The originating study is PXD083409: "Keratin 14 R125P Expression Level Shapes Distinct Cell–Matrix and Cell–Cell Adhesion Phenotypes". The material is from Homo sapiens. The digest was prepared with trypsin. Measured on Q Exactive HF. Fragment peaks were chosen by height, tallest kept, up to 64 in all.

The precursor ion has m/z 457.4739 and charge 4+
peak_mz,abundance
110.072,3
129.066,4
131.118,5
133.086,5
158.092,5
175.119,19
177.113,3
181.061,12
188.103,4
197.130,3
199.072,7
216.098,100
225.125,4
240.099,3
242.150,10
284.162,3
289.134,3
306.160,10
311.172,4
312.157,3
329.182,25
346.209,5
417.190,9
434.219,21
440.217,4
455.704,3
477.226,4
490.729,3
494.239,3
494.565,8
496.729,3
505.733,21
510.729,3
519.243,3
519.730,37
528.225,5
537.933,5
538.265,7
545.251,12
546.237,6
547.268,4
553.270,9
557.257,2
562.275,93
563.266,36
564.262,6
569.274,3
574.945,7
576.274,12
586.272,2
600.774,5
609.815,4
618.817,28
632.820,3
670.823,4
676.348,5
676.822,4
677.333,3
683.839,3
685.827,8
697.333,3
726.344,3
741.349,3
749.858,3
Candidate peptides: not identified
Precursor neutral mass: 1825.866 Da